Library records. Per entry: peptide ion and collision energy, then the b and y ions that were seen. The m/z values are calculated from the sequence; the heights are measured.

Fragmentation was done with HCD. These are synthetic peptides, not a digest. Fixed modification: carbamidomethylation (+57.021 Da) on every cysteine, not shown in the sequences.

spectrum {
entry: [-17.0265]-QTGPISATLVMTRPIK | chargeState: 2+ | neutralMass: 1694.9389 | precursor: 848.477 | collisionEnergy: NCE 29
147.113 / 170 [y(1)+]
357.250 / 170 [y(3)+]
367.161 / 230 [b(4)+]
480.245 / 629 [b(5)+]
513.351 / 110 [y(4)+]
529.823 / 50 [y(9)++]
565.342 / 30 [y(10)++]
567.277 / 320 [b(6)+]
608.858 / 260 [y(11)++]
614.398 / 250 [y(5)+]
638.314 / 60 [b(7)+]
713.926 / 130 [y(13)++]
739.362 / 170 [b(8)+]
742.437 / 150 [y(14)++]
745.439 / 629 [y(6)+]
844.507 / 649 [y(7)+]
852.446 / 60 [b(9)+]
957.591 / 450 [y(8)+]
1058.639 / 649 [y(9)+]
1129.676 / 549 [y(10)+]
1216.708 / 999 [y(11)+]
1329.792 / 50 [y(12)+]
1339.704 / 120 [b(13)+]
1549.841 / 60 [b(15)+]
}

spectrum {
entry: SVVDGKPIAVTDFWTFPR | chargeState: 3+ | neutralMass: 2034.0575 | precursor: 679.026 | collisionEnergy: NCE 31
175.119 / 110 [y(1)+]
187.108 / 829 [b(2)+]
272.172 / 300 [y(2)+]
286.176 / 130 [b(3)+]
353.687 / 50 [y(5)++]
401.203 / 50 [b(4)+]
419.240 / 390 [y(3)+]
427.221 / 60 [y(6)++]
434.250 / 60 [b(9)++]
458.225 / 20 [b(5)+]
483.785 / 40 [b(10)++]
520.288 / 999 [y(4)+]
534.308 / 30 [b(11)++]
586.320 / 50 [b(6)+]
591.822 / 40 [b(12)++]
683.372 / 30 [b(7)+]
706.367 / 849 [y(5)+]
725.380 / 160 [y(12)++]
758.396 / 20 [b(14)++]
789.427 / 20 [y(13)++]
796.456 / 70 [b(8)+]
808.920 / 40 [b(15)++]
817.938 / 110 [y(14)++]
853.436 / 470 [y(6)+]
867.493 / 340 [b(9)+]
875.452 / 130 [y(15)++]
924.986 / 360 [y(16)++]
966.562 / 150 [b(10)+]
968.462 / 390 [y(7)+]
1067.609 / 20 [b(11)+]
1069.510 / 480 [y(8)+]
1168.579 / 100 [y(9)+]
1182.636 / 160 [b(12)+]
1239.616 / 110 [y(10)+]
1329.705 / 80 [b(13)+]
1352.700 / 20 [y(11)+]
1449.753 / 350 [y(12)+]
}

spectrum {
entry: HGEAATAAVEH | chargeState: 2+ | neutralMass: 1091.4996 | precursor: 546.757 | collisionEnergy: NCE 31
156.077 / 999 [y(1)+]
195.088 / 320 [b(2)+]
285.119 / 350 [y(2)+]
319.648 / 40 [b(7)++]
324.130 / 160 [b(3)+]
355.167 / 100 [b(8)++]
384.188 / 120 [y(3)+]
385.196 / 20 [y(8)++]
395.167 / 110 [b(4)+]
404.701 / 30 [b(9)++]
455.225 / 80 [y(4)+]
466.204 / 110 [b(5)+]
526.262 / 60 [y(5)+]
567.252 / 70 [b(6)+]
627.310 / 70 [y(6)+]
638.289 / 140 [b(7)+]
698.347 / 70 [y(7)+]
709.326 / 350 [b(8)+]
769.384 / 100 [y(8)+]
808.395 / 270 [b(9)+]
898.427 / 110 [y(9)+]
937.437 / 420 [b(10)+]
955.448 / 270 [y(10)+]
}

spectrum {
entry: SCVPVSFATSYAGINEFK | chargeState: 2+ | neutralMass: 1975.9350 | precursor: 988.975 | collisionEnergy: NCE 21
147.113 / 60 [y(1)+]
248.070 / 330 [b(2)+]
294.181 / 40 [y(2)+]
347.138 / 480 [b(3)+]
444.191 / 60 [b(4)+]
537.267 / 140 [y(4)+]
543.260 / 110 [b(5)+]
630.292 / 60 [b(6)+]
707.372 / 170 [y(6)+]
777.360 / 80 [b(7)+]
778.409 / 110 [y(7)+]
815.909 / 999 [y(15)++]
848.397 / 70 [b(8)+]
865.443 / 190 [y(16)++]
941.473 / 120 [y(8)+]
949.445 / 50 [b(9)+]
1028.505 / 120 [y(9)+]
1036.477 / 20 [b(10)+]
1129.552 / 170 [y(10)+]
1200.589 / 210 [y(11)+]
1347.658 / 120 [y(12)+]
1434.690 / 200 [y(13)+]
1440.683 / 20 [b(14)+]
1630.811 / 559 [y(15)+]
1729.880 / 20 [y(16)+]
1830.837 / 20 [b(17)+]
}

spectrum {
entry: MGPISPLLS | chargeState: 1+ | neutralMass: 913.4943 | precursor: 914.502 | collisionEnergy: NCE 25
219.134 / 30 [y(2)+]
286.122 / 30 [b(3)+]
332.218 / 10 [y(3)+]
399.206 / 50 [b(4)+]
429.271 / 999 [y(4)+]
486.238 / 270 [b(5)+]
516.303 / 360 [y(5)+]
583.291 / 60 [b(6)+]
696.375 / 310 [b(7)+]
726.440 / 210 [y(7)+]
783.461 / 40 [y(8)+]
809.459 / 869 [b(8)+]
}

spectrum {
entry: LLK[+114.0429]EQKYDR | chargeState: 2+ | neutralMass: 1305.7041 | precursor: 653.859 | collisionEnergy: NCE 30
175.119 / 270 [y(1)+]
227.175 / 100 [b(2)+]
290.146 / 90 [y(2)+]
453.209 / 200 [y(3)+]
469.313 / 300 [b(3)+]
540.775 / 999 [y(7)++]
581.304 / 190 [y(4)+]
597.317 / 589 [y(8)++]
598.356 / 90 [b(4)+]
709.363 / 260 [y(5)+]
838.405 / 569 [y(6)+]
1080.543 / 380 [y(7)+]
1132.600 / 130 [b(8)+]
}

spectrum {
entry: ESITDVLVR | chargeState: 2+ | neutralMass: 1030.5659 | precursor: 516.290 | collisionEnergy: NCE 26
175.119 / 190 [y(1)+]
217.082 / 200 [b(2)+]
274.187 / 220 [y(2)+]
330.166 / 50 [b(3)+]
351.711 / 150 [y(6)++]
387.271 / 559 [y(3)+]
408.253 / 120 [y(7)++]
431.214 / 30 [b(4)+]
451.769 / 20 [y(8)++]
486.340 / 400 [y(4)+]
601.367 / 689 [y(5)+]
702.414 / 999 [y(6)+]
815.499 / 180 [y(7)+]
902.531 / 40 [y(8)+]
}

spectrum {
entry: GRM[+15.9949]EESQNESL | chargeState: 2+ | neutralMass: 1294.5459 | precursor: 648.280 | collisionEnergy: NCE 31
132.102 / 480 [y(1)+]
214.130 / 70 [b(2)+]
219.134 / 959 [y(2)+]
417.674 / 110 [b(7)++]
462.219 / 90 [y(4)+]
474.696 / 350 [b(8)++]
490.208 / 220 [b(4)+]
539.217 / 529 [b(9)++]
619.250 / 719 [b(5)+]
706.282 / 410 [b(6)+]
806.353 / 150 [y(7)+]
834.341 / 999 [b(7)+]
948.384 / 559 [b(8)+]
1077.427 / 559 [b(9)+]
}

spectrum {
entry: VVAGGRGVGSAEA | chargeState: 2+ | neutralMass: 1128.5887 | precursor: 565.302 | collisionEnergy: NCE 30
199.144 / 20 [b(2)+]
219.098 / 190 [y(2)+]
270.181 / 190 [b(3)+]
290.135 / 100 [y(3)+]
327.203 / 30 [b(4)+]
420.738 / 40 [b(10)++]
434.188 / 40 [y(5)+]
456.257 / 60 [b(11)++]
520.778 / 50 [b(12)++]
540.325 / 40 [b(6)+]
597.347 / 20 [b(7)+]
696.415 / 220 [b(8)+]
746.379 / 50 [y(8)+]
753.437 / 110 [b(9)+]
803.401 / 160 [y(9)+]
840.469 / 200 [b(10)+]
860.422 / 999 [y(10)+]
911.506 / 619 [b(11)+]
1040.548 / 90 [b(12)+]
}

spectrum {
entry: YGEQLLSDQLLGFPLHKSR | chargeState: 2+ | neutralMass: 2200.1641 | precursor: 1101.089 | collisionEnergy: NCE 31
175.119 / 140 [y(1)+]
221.092 / 110 [b(2)+]
262.151 / 270 [y(2)+]
350.135 / 210 [b(3)+]
390.246 / 250 [y(3)+]
478.193 / 320 [b(4)+]
527.305 / 240 [y(4)+]
591.277 / 290 [b(5)+]
640.389 / 60 [y(5)+]
648.383 / 20 [y(11)++]
704.361 / 160 [b(6)+]
705.896 / 20 [y(12)++]
737.442 / 999 [y(6)+]
749.412 / 40 [y(13)++]
791.393 / 20 [b(7)+]
805.954 / 70 [y(14)++]
862.496 / 50 [y(15)++]
884.510 / 180 [y(7)+]
906.420 / 100 [b(8)+]
926.526 / 60 [y(16)++]
941.532 / 759 [y(8)+]
991.047 / 30 [y(17)++]
1019.558 / 50 [y(18)++]
1034.479 / 90 [b(9)+]
1054.616 / 509 [y(9)+]
1147.563 / 90 [b(10)+]
1167.700 / 230 [y(10)+]
1260.647 / 30 [b(11)+]
1295.758 / 340 [y(11)+]
1317.668 / 20 [b(12)+]
1410.785 / 230 [y(12)+]
1464.737 / 20 [b(13)+]
1497.817 / 629 [y(13)+]
1610.901 / 310 [y(14)+]
1723.985 / 70 [y(15)+]
1811.933 / 10 [b(16)+]
1940.028 / 20 [b(17)+]
}

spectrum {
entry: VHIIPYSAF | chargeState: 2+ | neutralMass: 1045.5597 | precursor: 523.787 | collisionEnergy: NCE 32
166.086 / 999 [y(1)+]
237.135 / 300 [b(2)+]
280.681 / 30 [b(5)++]
324.155 / 20 [y(3)+]
350.219 / 879 [b(3)+]
463.303 / 779 [b(4)+]
560.355 / 110 [b(5)+]
584.271 / 90 [y(5)+]
697.356 / 50 [y(6)+]
723.419 / 110 [b(6)+]
810.440 / 100 [y(7)+]
881.488 / 130 [b(8)+]
}

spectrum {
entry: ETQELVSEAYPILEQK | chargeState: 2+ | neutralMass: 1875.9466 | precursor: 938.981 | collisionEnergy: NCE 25
147.113 / 30 [y(1)+]
231.098 / 10 [b(2)+]
275.171 / 100 [y(2)+]
359.156 / 90 [b(3)+]
404.214 / 140 [y(3)+]
488.199 / 220 [b(4)+]
517.298 / 190 [y(4)+]
589.309 / 10 [y(10)++]
601.283 / 320 [b(5)+]
630.382 / 20 [y(5)+]
700.351 / 270 [b(6)+]
727.435 / 699 [y(6)+]
787.383 / 50 [b(7)+]
823.935 / 30 [y(14)++]
890.498 / 390 [y(7)+]
916.426 / 50 [b(8)+]
961.535 / 330 [y(8)+]
987.463 / 130 [b(9)+]
1090.578 / 210 [y(9)+]
1150.526 / 90 [b(10)+]
1177.610 / 999 [y(10)+]
1276.678 / 470 [y(11)+]
1389.762 / 140 [y(12)+]
1473.747 / 10 [b(13)+]
1518.805 / 70 [y(13)+]
}

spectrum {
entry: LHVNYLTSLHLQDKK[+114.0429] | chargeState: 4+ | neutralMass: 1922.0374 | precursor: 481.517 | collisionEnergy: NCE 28
251.150 / 100 [b(2)+]
261.156 / 70 [y(1)+]
350.219 / 40 [b(3)+]
389.251 / 30 [y(2)+]
421.232 / 20 [b(7)++]
441.743 / 140 [y(6)++]
464.262 / 170 [b(4)+]
498.285 / 60 [y(7)++]
504.278 / 50 [y(3)+]
541.801 / 140 [y(8)++]
592.325 / 999 [y(9)++]
627.325 / 579 [b(5)+]
632.336 / 60 [y(4)+]
648.867 / 80 [y(10)++]
730.399 / 20 [y(11)++]
740.409 / 30 [b(6)+]
745.420 / 110 [y(5)+]
882.479 / 50 [y(6)+]
}